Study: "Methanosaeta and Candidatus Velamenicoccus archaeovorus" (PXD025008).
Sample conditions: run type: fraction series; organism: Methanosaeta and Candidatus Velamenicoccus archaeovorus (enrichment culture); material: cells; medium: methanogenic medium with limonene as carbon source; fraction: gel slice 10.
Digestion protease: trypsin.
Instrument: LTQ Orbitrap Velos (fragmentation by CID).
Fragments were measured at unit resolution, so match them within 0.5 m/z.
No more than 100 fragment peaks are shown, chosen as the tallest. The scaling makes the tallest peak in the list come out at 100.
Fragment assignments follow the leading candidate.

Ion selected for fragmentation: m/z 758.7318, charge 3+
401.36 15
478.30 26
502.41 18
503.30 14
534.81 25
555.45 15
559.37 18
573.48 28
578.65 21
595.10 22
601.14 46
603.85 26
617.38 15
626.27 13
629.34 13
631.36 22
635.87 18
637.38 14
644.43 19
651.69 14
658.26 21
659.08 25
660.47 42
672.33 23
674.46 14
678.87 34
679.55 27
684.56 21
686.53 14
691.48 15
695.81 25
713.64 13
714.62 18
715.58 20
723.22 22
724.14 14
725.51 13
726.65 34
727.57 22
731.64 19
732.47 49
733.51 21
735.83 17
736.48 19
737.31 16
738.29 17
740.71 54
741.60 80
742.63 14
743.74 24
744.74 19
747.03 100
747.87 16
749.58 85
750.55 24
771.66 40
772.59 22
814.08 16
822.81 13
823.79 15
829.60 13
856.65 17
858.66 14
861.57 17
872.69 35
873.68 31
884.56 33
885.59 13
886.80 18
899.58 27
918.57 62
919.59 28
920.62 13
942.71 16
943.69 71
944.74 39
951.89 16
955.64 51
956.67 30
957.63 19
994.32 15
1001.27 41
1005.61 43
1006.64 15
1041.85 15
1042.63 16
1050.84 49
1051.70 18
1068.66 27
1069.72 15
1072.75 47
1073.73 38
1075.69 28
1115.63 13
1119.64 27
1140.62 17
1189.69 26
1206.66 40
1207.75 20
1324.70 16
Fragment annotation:
502.41 → y4
631.36 → y5 +E
732.47 → y6 +T
861.57 → y7 +E
918.57 → y8 +G
1005.61 → y9 +S
1119.64 → y10 +N
1206.66 → y11 +S
603.85 → y11²⁺
660.47 → y12²⁺ +I
884.56 → b8
955.64 → b9 +A
1068.66 → b10 +I
534.81 → b10²⁺
578.65 → b11²⁺ +S
678.87 → b13²⁺ +NS
822.81 → b16²⁺ +GET
1001.27 → b19²⁺ +EEV
1050.84 → b20²⁺ +V
644.43 → a6
856.65 → a8
771.66 → b7 or b15²⁺
733.51 → y6 isotope
885.59 → b8 isotope
919.59 → y8 isotope
956.67 → b9 isotope
1006.64 → y9 isotope
1069.72 → b10 isotope
1207.75 → y11 isotope
First choice: VTKEDVVLAISNSGETEEVVR - high, 99%
Modifications: none
Formula: C96H164N26O37
Precursor error: -0.7 ppm
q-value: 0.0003
Stretches of unproven order: V1-L8, E18-V19